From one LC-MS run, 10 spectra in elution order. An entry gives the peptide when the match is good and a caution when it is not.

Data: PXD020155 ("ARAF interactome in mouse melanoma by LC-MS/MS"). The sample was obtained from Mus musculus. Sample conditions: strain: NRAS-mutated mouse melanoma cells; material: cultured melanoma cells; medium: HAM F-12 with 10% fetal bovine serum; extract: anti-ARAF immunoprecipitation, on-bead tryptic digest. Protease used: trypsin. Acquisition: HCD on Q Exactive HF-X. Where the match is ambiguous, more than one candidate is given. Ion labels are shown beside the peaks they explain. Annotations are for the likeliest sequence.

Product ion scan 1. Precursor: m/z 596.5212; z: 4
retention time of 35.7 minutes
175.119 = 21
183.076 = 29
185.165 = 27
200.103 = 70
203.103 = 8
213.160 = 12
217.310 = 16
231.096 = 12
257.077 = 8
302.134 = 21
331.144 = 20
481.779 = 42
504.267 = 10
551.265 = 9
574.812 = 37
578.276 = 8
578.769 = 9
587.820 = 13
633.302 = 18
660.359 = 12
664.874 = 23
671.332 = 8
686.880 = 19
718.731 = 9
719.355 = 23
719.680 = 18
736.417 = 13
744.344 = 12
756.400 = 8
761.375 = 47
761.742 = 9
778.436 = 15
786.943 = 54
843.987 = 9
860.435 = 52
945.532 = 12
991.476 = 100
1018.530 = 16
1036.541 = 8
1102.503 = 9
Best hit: no reliable match

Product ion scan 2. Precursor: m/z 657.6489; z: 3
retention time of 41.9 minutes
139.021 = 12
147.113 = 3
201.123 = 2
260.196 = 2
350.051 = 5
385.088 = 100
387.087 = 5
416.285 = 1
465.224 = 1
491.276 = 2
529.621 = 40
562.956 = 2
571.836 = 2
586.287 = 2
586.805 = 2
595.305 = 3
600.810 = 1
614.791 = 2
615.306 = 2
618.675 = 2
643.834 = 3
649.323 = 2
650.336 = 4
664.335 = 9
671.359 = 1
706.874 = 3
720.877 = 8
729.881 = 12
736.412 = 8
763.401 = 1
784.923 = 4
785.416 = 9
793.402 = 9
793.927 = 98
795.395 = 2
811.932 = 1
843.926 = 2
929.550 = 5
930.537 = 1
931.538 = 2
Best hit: no peptide assigned

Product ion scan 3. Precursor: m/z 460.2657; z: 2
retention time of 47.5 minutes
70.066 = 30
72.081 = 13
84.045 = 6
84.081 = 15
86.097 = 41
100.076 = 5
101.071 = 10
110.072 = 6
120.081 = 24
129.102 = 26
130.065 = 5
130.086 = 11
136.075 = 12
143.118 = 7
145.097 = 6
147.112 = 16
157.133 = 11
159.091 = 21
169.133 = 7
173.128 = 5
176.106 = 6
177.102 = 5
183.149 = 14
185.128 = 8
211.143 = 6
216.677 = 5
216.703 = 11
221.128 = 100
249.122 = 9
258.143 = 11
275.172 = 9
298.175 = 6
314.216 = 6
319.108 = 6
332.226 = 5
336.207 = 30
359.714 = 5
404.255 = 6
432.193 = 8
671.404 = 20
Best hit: not identified

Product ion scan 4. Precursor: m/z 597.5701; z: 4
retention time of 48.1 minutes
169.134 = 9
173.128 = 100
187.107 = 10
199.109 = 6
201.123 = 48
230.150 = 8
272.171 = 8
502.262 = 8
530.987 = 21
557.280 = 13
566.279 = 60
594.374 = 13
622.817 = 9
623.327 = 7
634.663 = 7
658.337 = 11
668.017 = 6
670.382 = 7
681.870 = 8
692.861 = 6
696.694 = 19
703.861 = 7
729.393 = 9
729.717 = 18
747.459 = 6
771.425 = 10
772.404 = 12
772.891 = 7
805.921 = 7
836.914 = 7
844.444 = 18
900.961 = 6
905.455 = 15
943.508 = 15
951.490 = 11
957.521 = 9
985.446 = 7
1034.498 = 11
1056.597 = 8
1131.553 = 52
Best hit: no peptide assigned

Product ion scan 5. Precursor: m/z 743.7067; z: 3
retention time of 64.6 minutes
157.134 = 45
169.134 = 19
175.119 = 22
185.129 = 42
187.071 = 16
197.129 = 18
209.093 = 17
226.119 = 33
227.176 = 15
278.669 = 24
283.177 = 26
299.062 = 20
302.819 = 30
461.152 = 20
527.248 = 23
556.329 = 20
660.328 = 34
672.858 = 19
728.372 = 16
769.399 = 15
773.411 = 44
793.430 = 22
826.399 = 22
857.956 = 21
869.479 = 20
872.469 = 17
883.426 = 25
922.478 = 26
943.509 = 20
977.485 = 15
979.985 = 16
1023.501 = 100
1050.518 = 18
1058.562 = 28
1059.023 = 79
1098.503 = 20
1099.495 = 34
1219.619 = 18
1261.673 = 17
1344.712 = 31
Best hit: none found

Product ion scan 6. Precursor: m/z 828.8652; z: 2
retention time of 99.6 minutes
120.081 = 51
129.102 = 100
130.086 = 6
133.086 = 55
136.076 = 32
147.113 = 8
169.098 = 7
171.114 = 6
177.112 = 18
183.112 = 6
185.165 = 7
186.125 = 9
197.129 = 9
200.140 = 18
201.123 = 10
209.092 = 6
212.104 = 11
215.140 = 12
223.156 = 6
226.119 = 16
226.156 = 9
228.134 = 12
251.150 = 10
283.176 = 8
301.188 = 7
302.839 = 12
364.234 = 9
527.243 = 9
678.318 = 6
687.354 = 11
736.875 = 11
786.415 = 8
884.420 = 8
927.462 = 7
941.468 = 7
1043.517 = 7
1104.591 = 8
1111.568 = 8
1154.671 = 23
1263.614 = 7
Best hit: unknown

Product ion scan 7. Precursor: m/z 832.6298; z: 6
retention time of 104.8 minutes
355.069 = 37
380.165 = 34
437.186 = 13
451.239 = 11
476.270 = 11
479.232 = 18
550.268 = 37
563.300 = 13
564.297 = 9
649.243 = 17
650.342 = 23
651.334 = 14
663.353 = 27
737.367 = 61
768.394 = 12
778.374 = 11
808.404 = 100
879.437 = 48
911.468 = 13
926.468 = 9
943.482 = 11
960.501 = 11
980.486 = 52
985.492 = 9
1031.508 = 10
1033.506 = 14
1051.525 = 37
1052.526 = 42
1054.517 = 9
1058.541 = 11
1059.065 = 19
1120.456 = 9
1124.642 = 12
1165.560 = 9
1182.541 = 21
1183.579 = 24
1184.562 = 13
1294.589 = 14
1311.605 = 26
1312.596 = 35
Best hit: unassigned

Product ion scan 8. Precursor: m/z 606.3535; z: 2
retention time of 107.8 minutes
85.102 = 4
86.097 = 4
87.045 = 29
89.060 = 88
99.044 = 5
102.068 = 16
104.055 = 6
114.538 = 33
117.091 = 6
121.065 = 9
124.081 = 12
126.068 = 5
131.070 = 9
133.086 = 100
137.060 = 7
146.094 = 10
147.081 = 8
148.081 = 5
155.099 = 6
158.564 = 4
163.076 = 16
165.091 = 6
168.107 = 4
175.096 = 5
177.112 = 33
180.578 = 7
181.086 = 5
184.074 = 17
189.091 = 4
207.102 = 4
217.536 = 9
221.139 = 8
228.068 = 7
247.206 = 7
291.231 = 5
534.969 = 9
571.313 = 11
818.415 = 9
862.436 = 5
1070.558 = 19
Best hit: unknown

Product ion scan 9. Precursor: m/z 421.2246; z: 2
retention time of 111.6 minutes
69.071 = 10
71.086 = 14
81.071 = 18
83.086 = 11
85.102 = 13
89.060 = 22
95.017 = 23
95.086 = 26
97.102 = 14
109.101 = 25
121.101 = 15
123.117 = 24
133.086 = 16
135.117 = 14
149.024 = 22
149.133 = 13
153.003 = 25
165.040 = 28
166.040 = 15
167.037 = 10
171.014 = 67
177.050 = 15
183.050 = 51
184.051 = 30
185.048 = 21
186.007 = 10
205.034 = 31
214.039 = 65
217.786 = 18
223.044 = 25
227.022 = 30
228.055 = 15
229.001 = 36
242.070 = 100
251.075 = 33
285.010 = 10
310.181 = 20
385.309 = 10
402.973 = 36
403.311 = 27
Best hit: unassigned

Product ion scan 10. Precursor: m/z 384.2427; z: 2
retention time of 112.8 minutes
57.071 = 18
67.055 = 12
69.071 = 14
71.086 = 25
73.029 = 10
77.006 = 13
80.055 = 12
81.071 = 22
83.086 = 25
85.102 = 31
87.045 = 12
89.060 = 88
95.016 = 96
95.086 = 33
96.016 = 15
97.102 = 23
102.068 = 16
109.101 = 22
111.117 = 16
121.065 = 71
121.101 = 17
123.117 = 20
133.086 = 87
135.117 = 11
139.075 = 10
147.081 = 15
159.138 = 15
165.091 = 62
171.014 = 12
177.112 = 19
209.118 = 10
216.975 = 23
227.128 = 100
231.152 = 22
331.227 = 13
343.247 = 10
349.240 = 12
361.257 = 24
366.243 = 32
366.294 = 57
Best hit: unidentified